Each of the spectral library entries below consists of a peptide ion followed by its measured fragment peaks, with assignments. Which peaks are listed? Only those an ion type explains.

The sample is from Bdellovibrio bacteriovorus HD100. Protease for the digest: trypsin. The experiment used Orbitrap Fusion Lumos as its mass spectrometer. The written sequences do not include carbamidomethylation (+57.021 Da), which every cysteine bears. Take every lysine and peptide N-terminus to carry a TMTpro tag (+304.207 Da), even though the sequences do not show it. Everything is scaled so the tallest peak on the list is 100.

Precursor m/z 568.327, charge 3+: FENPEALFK
[695.3676, 100] b3
[598.3891, 44] y2
[451.3197, 38] y1
[581.3250, 23] b2
[227.1023, 17] internal PE
[452.2824, 13] b1
[711.4719, 12] y3
[782.5093, 11] y4
[921.4620, 8] b5
[298.1392, 8] internal PEA
[120.0806, 7] imm F
[199.1074, 6] internal PE-CO
[992.5000, 6] b6
[667.3732, 5] a3
[305.2138, 4] tag ion
[678.3424, 4] b3-NH3
[677.3552, 3] b3-H2O
[299.6967, 3] y2^2+
[424.2880, 3] a1
[553.3320, 2] a2
[964.5054, 1] a6
[911.5532, 1] y5
[904.4360, 1] b5-NH3
Reliability: very high, 99%

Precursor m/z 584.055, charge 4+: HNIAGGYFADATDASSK
[451.3190, 100] y1
[427.7430, 47] b6^2+
[509.2725, 43] b7^2+
[335.2022, 37] b3^2+
[278.6611, 36] b2^2+
[538.3520, 35] y2
[625.3835, 33] y3
[305.2134, 31] tag ion
[676.3412, 27] b10^2+ iso1
[618.3254, 20] b9^2+
[797.3898, 20] y13^2+
[675.8390, 17] b10^2+
[442.2731, 14] b1
[370.7206, 10] b4^2+
[399.2296, 10] b5^2+
Reliability: very high, 99%

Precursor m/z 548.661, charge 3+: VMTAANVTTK
[451.3203, 100] y1
[653.4153, 90] y3
[707.4066, 71] b4
[552.3669, 67] y2
[778.4457, 63] b5
[636.3697, 47] b3
[892.4861, 41] b6
[404.2834, 37] b1
[618.3588, 32] b3-H2O
[535.3217, 25] b2
[305.2132, 23] tag ion
[689.4006, 11] b4-H2O
[376.2868, 7] a1
[864.4918, 7] a6
[750.4525, 5] a5
[201.1232, 5] internal VT
Reliability: very high, 99%

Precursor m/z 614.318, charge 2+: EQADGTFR
[480.2557, 100] y4
[748.3793, 26] b4
[175.1186, 17] y1
[794.3785, 16] y7
[434.2575, 9] b1
[906.4473, 8] b6
[305.1605, 8] y2-NH3
[562.3149, 6] b2
[805.3989, 6] b5
[633.3509, 5] b3
[888.4341, 4] b6-H2O
[595.2849, 4] y5
[462.2433, 4] y4-H2O
[463.2307, 4] y4-NH3
[322.1869, 4] y2
[666.3185, 3] y6
[578.2554, 3] y5-NH3
[878.4551, 2] a6
[305.2149, 2] tag ion
[605.3100, 2] precursor-H2O^2+
[777.3502, 2] y7-NH3
[406.2617, 2] a1
[776.3719, 1] y7-H2O
[605.3620, 1] a3
Reliability: very high, 99%

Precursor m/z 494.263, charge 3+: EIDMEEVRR
[410.2099, 100] y6^2+
[175.1186, 32] y1
[434.2564, 32] b1
[917.4116, 21] y7-NH3
[215.6473, 18] y3^2+
[671.3461, 18] y5-NH3
[542.3025, 16] y4-NH3
[280.1686, 16] y4^2+
[1030.4954, 15] y8-NH3
[524.2614, 15] y8^2+
[802.3895, 12] y6-NH3
[819.4099, 11] y6
[413.2615, 11] y3-NH3
[547.3403, 10] b2
[934.4411, 9] y7
[793.4070, 9] b4
[559.3315, 7] y4
[1047.5260, 7] y8
[344.6898, 5] y5^2+
[314.1930, 5] y2-NH3
[271.1632, 5] y4-H2O^2+
[922.4485, 4] b5
[305.2137, 4] tag ion
[1051.4880, 3] b6
[233.0944, 3] internal ME-CO
[261.0893, 3] internal ME
[390.1323, 2] internal MEE
[331.2195, 2] y2
Reliability: very high, 99%